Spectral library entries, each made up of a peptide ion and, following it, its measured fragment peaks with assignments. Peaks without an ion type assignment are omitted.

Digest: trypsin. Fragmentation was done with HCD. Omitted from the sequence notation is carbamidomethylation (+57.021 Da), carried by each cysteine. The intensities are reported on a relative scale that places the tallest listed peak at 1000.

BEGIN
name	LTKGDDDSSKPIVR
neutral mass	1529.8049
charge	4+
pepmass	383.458
m/z  rel_int  label
158.092  20  y1-NH3
173.056  30  int GD
175.119  198  y1
183.150  83  int PI-CO
186.124  23  int KG
187.144  43  a2
198.124  34  int SK-H2O
211.144  45  int PI
212.140  27  int TK-H2O
216.135  74  int SK
230.150  61  int TK
231.061  34  int DD
242.666  123  y4^2
257.161  31  y2-NH3
274.188  96  y2
288.083  25  int GDD
301.151  12  int KGD
306.713  30  y5^2
310.212  12  int PIV
387.272  138  y3
393.745  68  y7^2
402.199  28  int TKGD
403.109  30  int GDDD
451.259  67  y8^2
467.298  41  y4-NH3
473.248  25  y13^3
484.325  1000  y4
508.772  73  y9^2
566.285  23  y10^2
585.791  42  y11-H2O^2
594.797  289  y11^2
612.420  75  y5
658.844  32  y12^2
699.451  94  y6
786.484  72  y7
901.509  23  y8
END
Posterior probability: 99%

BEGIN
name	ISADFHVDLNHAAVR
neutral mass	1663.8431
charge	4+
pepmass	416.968
m/z  rel_int  label
110.072  1000  imm(H)
120.081  375  imm(F)
131.082  457  int SA-CO
158.093  61  y1-NH3
159.077  237  int SA
173.129  100  a2
175.119  339  y1
201.124  114  b2
209.140  212  int HV-CO
237.135  158  int HV
257.140  57  int FH-CO
257.161  71  y2-NH3
274.103  285  int SAD
274.187  72  y2
277.164  296  y5^2
285.135  226  int FH
325.672  67  y6-NH3^2
334.186  98  y6^2
345.225  456  y3
352.162  72  int HVD
377.872  105  y10^3
382.214  143  y7-NH3^2
390.728  90  y7^2
400.161  199  int DFH
426.895  93  y11^3
439.727  102  y8-NH3^2
448.243  113  y8^2
471.199  69  int ADFH
489.261  109  y9-NH3^2
497.776  152  y9^2
499.230  65  int DFHV
553.320  317  y5
557.791  85  y10-NH3^2
566.305  205  y10^2
667.364  149  y6
780.447  155  y7
878.452  107  y8-NH3
885.406  72  b8
895.475  407  y8
977.517  78  y9-NH3
994.543  280  y9
END
Posterior probability: 99%

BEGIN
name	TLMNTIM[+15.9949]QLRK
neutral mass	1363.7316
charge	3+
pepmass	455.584
m/z  rel_int  label
101.071  97  imm(Q)
104.053  103  imm(M)
129.102  161  y1-H2O
130.086  39  y1-NH3
147.113  73  y1
187.144  1000  a2
197.129  81  b2-H2O
215.139  130  b2
216.098  39  int NT
246.091  126  int MN
303.214  52  y2
329.127  49  int MNT-H2O
347.138  64  int MNT
402.742  47  y6^2
416.297  41  y3
444.260  39  y7-H2O^2
453.264  45  y7^2
478.287  20  y8-CH4SO^2
510.288  68  y8^2
543.808  87  y9-CH4SO^2
544.356  93  y4
575.807  99  y9^2
627.394  223  y5-CH4SO
691.393  175  y5
740.477  77  y6-CH4SO
804.473  92  y6
841.526  91  y7-CH4SO
905.521  55  y7
955.567  75  y8-CH4SO
1019.566  43  y8
END
Posterior probability: 99%